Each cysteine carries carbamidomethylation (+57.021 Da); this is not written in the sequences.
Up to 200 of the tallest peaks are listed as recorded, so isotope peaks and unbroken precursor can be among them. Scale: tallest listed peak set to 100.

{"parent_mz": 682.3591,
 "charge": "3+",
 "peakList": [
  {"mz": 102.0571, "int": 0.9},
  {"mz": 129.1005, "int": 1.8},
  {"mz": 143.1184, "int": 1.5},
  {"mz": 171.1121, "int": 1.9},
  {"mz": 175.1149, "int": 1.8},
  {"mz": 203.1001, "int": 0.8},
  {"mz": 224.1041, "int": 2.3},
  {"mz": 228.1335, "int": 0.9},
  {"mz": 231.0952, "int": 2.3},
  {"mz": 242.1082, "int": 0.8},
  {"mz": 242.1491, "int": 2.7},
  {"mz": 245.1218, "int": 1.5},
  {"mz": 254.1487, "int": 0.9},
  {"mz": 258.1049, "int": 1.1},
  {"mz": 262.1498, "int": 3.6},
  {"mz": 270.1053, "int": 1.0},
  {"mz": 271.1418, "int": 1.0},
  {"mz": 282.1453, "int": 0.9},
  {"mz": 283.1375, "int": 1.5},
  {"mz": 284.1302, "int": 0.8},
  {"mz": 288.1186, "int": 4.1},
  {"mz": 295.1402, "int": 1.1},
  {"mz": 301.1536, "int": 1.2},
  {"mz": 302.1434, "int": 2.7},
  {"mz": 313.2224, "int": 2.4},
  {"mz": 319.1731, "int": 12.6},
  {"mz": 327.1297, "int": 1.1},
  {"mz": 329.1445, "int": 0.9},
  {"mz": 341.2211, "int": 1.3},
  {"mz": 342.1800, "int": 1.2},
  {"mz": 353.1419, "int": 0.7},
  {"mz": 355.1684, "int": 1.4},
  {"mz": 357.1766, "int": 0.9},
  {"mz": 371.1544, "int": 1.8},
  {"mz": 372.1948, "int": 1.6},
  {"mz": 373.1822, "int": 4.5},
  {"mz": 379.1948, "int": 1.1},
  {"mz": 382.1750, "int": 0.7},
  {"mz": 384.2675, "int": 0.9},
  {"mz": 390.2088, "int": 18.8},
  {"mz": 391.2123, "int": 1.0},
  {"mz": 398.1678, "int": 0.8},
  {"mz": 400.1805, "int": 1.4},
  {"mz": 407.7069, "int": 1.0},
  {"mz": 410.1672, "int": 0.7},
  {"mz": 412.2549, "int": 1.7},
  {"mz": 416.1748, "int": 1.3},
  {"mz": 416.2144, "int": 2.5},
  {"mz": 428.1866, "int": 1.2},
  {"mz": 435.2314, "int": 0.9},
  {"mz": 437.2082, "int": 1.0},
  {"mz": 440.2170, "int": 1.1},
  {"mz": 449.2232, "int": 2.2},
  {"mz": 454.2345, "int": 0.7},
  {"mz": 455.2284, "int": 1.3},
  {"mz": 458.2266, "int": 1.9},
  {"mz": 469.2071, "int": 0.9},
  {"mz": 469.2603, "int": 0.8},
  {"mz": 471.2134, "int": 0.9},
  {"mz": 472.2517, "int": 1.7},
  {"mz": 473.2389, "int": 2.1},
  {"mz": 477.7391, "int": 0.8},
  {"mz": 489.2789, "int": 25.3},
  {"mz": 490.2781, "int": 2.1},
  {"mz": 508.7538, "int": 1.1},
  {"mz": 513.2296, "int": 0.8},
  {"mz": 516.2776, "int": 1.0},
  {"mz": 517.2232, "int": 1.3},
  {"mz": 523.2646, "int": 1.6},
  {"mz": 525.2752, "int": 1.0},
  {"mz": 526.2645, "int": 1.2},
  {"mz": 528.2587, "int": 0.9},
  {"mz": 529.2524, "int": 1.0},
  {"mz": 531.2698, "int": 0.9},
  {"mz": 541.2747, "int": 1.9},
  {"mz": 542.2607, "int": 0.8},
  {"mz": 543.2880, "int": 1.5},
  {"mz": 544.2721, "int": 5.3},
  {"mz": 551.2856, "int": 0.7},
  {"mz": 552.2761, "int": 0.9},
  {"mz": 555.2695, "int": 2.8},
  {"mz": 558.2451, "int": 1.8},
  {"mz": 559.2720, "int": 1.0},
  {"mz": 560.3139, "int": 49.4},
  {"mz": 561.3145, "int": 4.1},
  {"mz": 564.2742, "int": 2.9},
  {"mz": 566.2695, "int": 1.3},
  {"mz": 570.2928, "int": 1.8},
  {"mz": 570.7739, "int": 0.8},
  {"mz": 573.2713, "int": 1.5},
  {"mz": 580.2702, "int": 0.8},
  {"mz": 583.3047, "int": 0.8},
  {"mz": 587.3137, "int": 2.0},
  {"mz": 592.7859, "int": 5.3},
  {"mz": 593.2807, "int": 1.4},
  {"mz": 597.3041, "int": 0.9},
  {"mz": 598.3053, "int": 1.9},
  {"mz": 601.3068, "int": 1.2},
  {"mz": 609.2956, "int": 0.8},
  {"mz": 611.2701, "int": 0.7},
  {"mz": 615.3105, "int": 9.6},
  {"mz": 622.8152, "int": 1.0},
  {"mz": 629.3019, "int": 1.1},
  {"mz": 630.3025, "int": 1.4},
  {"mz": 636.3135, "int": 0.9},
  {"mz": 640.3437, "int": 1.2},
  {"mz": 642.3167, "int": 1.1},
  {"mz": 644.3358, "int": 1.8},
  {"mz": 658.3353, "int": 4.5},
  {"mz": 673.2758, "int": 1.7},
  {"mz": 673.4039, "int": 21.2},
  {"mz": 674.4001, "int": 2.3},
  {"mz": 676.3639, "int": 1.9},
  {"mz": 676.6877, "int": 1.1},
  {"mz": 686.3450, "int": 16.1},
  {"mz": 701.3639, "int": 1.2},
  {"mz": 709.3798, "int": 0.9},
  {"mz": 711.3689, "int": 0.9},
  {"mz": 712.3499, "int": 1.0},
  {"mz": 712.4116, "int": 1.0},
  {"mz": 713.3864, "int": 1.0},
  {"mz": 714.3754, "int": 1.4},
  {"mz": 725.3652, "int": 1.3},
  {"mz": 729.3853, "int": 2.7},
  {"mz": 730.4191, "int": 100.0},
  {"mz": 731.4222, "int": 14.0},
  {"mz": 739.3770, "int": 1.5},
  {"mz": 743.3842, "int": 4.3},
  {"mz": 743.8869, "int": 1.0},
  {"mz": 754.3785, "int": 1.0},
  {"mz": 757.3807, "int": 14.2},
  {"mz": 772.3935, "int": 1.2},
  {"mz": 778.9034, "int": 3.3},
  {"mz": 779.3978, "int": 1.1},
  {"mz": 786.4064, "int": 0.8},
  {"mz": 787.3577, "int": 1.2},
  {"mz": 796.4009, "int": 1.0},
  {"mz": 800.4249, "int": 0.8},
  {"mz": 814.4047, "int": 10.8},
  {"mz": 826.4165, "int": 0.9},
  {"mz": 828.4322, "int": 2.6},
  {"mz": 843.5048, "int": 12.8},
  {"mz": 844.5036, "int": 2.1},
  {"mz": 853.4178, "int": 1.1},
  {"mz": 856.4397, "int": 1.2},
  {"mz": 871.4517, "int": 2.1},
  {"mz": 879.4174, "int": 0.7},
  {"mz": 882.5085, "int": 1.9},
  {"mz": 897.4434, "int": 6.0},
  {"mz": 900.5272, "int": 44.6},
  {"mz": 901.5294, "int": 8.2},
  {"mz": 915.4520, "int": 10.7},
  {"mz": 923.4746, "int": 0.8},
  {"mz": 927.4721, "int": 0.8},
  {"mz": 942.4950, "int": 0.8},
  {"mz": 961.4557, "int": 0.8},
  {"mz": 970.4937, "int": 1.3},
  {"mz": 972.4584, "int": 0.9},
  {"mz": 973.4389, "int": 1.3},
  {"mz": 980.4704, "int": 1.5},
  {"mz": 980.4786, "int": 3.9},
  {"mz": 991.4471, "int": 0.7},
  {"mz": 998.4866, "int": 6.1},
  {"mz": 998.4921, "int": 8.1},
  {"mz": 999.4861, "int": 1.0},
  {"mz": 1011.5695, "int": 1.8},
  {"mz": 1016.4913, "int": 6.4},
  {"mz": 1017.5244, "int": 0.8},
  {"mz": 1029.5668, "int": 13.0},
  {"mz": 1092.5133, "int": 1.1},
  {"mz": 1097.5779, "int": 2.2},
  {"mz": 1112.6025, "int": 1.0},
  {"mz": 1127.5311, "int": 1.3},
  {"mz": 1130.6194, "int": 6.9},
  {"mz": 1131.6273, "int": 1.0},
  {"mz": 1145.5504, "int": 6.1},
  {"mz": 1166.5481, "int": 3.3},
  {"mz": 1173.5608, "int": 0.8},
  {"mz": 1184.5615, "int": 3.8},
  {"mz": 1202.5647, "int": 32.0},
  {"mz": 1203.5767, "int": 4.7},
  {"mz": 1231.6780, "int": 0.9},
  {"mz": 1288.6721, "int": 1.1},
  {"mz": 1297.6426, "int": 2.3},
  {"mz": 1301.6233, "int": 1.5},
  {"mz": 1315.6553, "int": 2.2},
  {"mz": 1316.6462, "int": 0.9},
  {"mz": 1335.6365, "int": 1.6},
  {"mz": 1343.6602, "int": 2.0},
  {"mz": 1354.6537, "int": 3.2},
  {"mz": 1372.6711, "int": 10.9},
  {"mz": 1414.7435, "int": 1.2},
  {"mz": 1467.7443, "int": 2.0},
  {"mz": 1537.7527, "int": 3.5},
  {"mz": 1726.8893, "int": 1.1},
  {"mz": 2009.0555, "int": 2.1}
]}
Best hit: KSAEGAAAAGTTEGLGLAVAGSR (confident, 99%)
Modified residues: none | Monoisotopic mass: 2044.0549 Da | Precursor mass error: +0.3 ppm | Intensity explained: 81% | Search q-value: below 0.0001 | Observed mass: 2044.055 Da
Ions assigned: 143.1184 = int(GL-28); 171.1121 = int(GL); 228.1335 = int(GLG); 231.0952 = int(TE); 242.1491 = int(GLA); 245.1218 = y2-17; 262.1498 = y2; 271.1418 = int(GAAA); 288.1186 = int(SAE); 302.1434 = y3-17; 319.1731 = y3; 329.1445 = int(AEGA); 341.2211 = int(GLGL); 357.1766 = int(EGLG); 372.1948 = y4-18; 373.1822 = y4-17; 379.1948 = b9^2; 390.2088 = y4; 391.2123 = y4 M+1; 407.7069 = b10^2; 416.2144 = b4; 449.2232 = b11-18^2; 455.2284 = b5-18; 458.2266 = b11^2; 472.2517 = y5-17; 473.2389 = b5; 489.2789 = y5; 490.2781 = y5 M+1; 508.7538 = b12^2; 516.2776 = a6; 526.2645 = b6-18; 543.2880 = y6-17; 544.2721 = b6; 560.3139 = y6; 561.3145 = y6 M+1; 564.2742 = b13-18^2; 573.2713 = b13^2; 587.3137 = a7; 592.7859 = b14-18^2; 597.3041 = b7-18; 615.3105 = b7; 658.3353 = b15^2; 673.4039 = y7; 676.3639 = p-18^3; 676.6877 = p-17^3; 686.3450 = b8; 712.4116 = y8-18; 713.3864 = y8-17; 729.3853 = a9; 730.4191 = y8; 731.4222 = y8 M+1; 739.3770 = b9-18; 743.3842 = b17^2; 743.8869 = b17^2 M+1; 757.3807 = b9; 778.9034 = b18^2; 779.3978 = b18^2 M+1; 786.4064 = a10; 796.4009 = b10-18; 814.4047 = b10; 828.4322 = b19^2; 843.5048 = y9; 844.5036 = y9 M+1; 871.4517 = y20-17^2; 882.5085 = y10-18; 897.4434 = b11-18; 900.5272 = y10; 901.5294 = y10 M+1; 915.4520 = b11; 927.4721 = b22-17^2; 998.4921 = b12-18; 1011.5695 = y11-18; 1016.4913 = b12; 1029.5668 = y11; 1112.6025 = y12-18; 1127.5311 = b13-18; 1130.6194 = y12; 1131.6273 = y12 M+1; 1145.5504 = b13; 1184.5615 = b14-18; 1202.5647 = b14; 1203.5767 = b14 M+1; 1231.6780 = y13; 1288.6721 = y14; 1297.6426 = b15-18; 1315.6553 = b15; 1354.6537 = b16-18; 1372.6711 = b16; 1467.7443 = b17-18; 1726.8893 = b20

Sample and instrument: Organism(s): Sus scrofa domesticus. Recorded for this sample: material: spermatozoa. Proteins were cut into peptides with trypsin. Instrument: TripleTOF 5600.